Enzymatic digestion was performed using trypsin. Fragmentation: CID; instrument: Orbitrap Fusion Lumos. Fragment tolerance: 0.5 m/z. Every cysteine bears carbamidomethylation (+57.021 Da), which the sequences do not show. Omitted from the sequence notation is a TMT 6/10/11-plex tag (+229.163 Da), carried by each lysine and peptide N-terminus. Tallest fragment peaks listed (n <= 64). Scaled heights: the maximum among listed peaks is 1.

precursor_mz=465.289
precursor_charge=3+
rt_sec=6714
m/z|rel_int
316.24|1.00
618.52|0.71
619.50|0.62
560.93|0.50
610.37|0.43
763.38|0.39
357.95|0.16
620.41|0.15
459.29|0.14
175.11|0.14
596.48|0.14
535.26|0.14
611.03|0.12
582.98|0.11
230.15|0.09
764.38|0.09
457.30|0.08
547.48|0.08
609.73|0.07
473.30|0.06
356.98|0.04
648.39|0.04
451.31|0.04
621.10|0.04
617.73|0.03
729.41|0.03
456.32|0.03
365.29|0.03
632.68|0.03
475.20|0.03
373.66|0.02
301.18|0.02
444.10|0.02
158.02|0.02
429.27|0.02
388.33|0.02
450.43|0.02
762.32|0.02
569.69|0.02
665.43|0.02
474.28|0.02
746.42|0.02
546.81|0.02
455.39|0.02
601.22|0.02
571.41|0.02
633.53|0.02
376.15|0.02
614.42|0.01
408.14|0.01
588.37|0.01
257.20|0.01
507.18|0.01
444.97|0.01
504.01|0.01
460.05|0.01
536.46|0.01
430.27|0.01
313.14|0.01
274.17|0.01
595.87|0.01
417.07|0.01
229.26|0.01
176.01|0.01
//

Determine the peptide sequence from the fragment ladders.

Precursor m/z 465.289, charge 3+, neutral mass 1392.845 Da.

b series, N-terminal end first, starting from the mass of a proton (1.007):
b1 301.18: +300.17 = A with the terminal +229.16
b2 388.33: +87.15 = S
b3 535.26: +146.93 = F
b4 648.39: +113.13 = L/I
b5 763.38: +114.99 = D
Subtract the last b ion from the whole peptide (MH+, less water): 612.46 = a gap of unknown composition

Partial sequence: ASFLD[gap 612.46]. Mass does not tell L from I, so L stands for either.

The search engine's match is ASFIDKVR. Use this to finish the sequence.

612.46 Da is K(tmt)VR, whose residues add up to 612.427.
Total: 1392.849 Da calculated, 1392.845 Da from the precursor.

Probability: 99%
Fragment matches: y1-NH3 (158.02) | y1 (175.11) | b1 (301.18) | b2 (388.33) | parent-H2O+++ (459.29) | b3 (535.26) | b3 iso1 (536.46) | y7++ (547.48) | b6++ (560.93) | b7++ (610.37) | b4 (648.39) | b5 (763.38) | b5 iso1 (764.38)